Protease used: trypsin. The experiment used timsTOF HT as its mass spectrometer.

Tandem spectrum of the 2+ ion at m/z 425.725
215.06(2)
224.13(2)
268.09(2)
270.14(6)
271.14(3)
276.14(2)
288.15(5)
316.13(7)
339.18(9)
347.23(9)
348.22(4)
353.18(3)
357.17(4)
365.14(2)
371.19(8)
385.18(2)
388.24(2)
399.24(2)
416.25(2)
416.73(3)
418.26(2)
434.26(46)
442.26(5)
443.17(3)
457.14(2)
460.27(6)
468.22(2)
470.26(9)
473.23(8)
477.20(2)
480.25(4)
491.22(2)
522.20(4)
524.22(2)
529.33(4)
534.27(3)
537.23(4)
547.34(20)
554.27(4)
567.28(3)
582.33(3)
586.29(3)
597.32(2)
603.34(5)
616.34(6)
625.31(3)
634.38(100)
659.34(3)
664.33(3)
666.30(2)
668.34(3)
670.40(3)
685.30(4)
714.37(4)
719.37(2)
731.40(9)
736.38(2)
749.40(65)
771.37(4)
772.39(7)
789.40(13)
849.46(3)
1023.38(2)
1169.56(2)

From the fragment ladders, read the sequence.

The 2+ precursor ion, m/z 425.725, has neutral mass 849.435 Da.

y ladder, starting at 19.018 for water plus a proton, read from the C-terminus:
y 347.23: +328.21 = a stretch that the mass alone does not identify
y 434.26: +87.03 = S
y 547.34: +113.08 = L/I
y 634.38: +87.04 = S
y 749.40: +115.02 = D
Remainder from the last y ion to MH+: 101.04 = T

Together the steps give TDSLS{328.21}, with each open stretch written as its mass. L = Leu or Ile.

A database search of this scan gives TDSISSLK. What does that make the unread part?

SLK weighs 328.211, for the gap of 328.21.
Total: 849.444 Da calculated, 849.435 Da from the precursor.

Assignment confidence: 99%
Ion assignments: {"y3": 347.23, "y4": 434.26, "y5": 547.34, "y6": 634.38, "y7": 749.40, "y4-H2O": 416.25, "y5-H2O": 529.33, "y7-H2O": 731.40, "precursor-H2O++": 416.73}